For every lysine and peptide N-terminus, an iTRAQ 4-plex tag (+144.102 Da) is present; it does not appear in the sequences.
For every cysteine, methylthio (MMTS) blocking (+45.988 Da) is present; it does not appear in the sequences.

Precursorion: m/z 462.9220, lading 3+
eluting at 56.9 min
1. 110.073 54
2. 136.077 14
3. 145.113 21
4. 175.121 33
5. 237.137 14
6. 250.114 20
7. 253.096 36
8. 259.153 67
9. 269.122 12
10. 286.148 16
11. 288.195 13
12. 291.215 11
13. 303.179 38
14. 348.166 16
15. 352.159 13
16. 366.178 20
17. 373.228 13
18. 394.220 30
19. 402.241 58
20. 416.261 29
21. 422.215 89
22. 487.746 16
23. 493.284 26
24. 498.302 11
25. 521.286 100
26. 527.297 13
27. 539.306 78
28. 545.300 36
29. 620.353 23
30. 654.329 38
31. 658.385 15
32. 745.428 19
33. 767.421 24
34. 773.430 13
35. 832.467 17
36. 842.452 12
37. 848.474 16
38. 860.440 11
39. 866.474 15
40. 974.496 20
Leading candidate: NYVVLDHVQR (prob. 0.99)
Modified residues: only the fixed ones
Elemental formula: C59[13C]3H99N18[15N]O17
Precursor error: -6.9 ppm
Cleavages seen: 9 of 9
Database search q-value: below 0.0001
Organism: Acidithiobacillus ferrooxidans
Precursor neutral mass: 1385.744 Da
Fragment annotation: {"b3": 521.286, "b2": 422.215, "y4": 539.306, "b1": 259.153, "y3": 402.241, "immonium H": 110.073, "y5": 654.329, "y2": 303.179, "internal DH": 253.096, "y1": 175.121, "a2": 394.220, "a3": 493.284, "y6": 767.421, "b4": 620.353, "internal LDH": 366.178, "y2-NH3": 286.148, "b6": 848.474, "y7": 866.474, "immonium Y": 136.077, "internal HV": 237.137}

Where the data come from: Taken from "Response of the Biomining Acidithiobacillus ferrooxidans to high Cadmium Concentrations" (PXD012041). Organism(s): Acidithiobacillus ferrooxidans ATCC 53993. Digestion of the proteins employed trypsin. Recorded on TripleTOF 5600.